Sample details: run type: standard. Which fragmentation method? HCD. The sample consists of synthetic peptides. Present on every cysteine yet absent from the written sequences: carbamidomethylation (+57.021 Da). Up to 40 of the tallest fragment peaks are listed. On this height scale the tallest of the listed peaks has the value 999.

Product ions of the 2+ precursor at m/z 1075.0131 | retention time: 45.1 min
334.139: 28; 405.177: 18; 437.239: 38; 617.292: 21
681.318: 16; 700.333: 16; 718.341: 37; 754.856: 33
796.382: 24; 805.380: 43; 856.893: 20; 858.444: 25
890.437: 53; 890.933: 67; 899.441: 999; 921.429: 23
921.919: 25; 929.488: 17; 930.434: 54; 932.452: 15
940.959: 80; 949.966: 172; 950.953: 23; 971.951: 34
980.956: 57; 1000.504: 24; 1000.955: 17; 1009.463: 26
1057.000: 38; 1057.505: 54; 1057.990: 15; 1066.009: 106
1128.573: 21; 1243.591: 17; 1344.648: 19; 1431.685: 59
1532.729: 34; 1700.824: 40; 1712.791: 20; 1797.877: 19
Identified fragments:
b3-H2O	334.139
y4	437.239
b6	617.292
b7-H2O	700.333
b7	718.341
b8	805.380
b17 2+	856.893
y8	858.444
y18-H2O 2+	890.437
y18-NH3 2+	890.933
y18 2+	899.441
b18-H2O 2+	921.429
b18-NH3 2+	921.919
y9	929.488
b18 2+	930.434
y19-H2O 2+	940.959
y19 2+	949.966
b19-H2O 2+	971.951
b19 2+	980.956
b20-NH3 2+	1000.955
b20 2+	1009.463
p-H2O 2+	1066.009
y11	1128.573
y12	1243.591
y13	1344.648
y14	1431.685
y15	1532.729
y17	1700.824
b17	1712.791
y18	1797.877
First choice: YSTPPATSTDQAAHNGLFTGL [confident, 99%]
Mods: none | Chemical formula: C94H141N25O33 | Mass error: -0.3 ppm | Explained intensity: 89% | Bonds covered: 14 of 20 | Precursor neutral mass: 2148.012 Da